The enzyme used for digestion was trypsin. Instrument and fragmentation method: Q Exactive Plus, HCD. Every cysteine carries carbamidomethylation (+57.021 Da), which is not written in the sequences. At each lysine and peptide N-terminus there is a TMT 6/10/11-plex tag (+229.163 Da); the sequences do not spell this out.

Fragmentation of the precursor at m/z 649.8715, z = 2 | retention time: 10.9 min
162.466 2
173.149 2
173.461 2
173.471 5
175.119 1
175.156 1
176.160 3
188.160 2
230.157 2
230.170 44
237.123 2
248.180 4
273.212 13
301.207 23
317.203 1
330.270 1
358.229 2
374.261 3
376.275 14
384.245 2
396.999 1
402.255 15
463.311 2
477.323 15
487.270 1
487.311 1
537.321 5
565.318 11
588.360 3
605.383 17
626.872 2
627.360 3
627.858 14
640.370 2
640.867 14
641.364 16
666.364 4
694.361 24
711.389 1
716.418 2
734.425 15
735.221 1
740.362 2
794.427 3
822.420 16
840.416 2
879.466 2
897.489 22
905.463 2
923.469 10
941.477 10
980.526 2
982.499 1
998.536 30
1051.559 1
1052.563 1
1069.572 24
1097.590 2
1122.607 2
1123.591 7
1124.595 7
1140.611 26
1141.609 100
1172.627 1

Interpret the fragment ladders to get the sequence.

With a charge of 2+, the precursor at m/z 649.8715 amounts to 1297.728 Da as a neutral molecule.

y ladder from the C-terminus, baseline water + proton = 19.018:
y1 376.275: +357.257 = K(+229.16)
y2 477.323: +101.048 = T
y3 605.383: +128.060 = Q
y4 734.425: +129.042 = E
y5 897.489: +163.064 = Y
y6 998.536: +101.047 = T
Interval from the last y ion to the full peptide (MH+): 300.20 = A with the terminal +229.16

Reading from the N-terminal end, the b series starts at a proton (1.007):
b1 301.207: +300.200 = A with the terminal +229.16
b2 402.255: +101.048 = T
b3 565.318: +163.063 = Y
b4 694.361: +129.043 = E
b5 822.420: +128.059 = Q
b6 923.469: +101.049 = T
From the final b ion to the whole peptide (MH+ minus water): 357.26 = K(+229.16)

So the match is ATYEQTK, and its mass works out to 1297.728 Da.

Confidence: 99%
Matched peaks: 230.170 intact tag | 273.212 a1 | 301.207 b1 | 374.261 a2 | 376.275 y1 | 384.245 b2-H2O | 402.255 b2 | 477.323 y2 | 537.321 a3 | 565.318 b3 | 588.360 y3-NH3 | 605.383 y3 | 640.867 precursor-H2O^2 | 641.364 precursor-NH3^2 | 666.364 a4 | 694.361 b4 | 716.418 y4-H2O | 734.425 y4 | 794.427 a5 | 822.420 b5 | 897.489 y5 | 905.463 b6-H2O | 923.469 b6 | 980.526 y6-H2O | 998.536 y6